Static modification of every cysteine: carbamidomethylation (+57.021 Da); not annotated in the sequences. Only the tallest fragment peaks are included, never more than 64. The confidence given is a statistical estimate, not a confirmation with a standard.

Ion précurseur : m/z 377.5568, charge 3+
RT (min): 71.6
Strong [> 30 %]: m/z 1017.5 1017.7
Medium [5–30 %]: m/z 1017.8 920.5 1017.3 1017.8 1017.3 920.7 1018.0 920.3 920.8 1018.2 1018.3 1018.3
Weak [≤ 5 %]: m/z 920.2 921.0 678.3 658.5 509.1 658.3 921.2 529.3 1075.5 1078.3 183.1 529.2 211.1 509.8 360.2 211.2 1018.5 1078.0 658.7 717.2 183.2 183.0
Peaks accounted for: 658.5 y5, 920.5 y7 +FD, 1017.5 y8 +P, 509.1 y8 2+
Proposed peptide: LPFDEIIKR
Conf.: likely
Other contenders: none
Precursor neutral mass: 1129.649 Da

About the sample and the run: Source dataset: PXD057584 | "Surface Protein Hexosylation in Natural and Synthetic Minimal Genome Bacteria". Species in the dataset: Mycoplasmoides genitalium G37 and Mycoplasma mycoides subsp. capri str. GM12. Conditions of this sample: strain: JCVI-Syn3A; material: membrane-enriched cell fraction; genotype: synthetic minimal genome; medium: SP4 medium with 3 mg/mL maltose; time: stationary phase; extract: trypsin/Lys-C digest, C18 cleanup. Proteolytic enzyme: trypsin. Run on LTQ Orbitrap Velos Pro. MS2 resolution: low (0.5 m/z tolerance).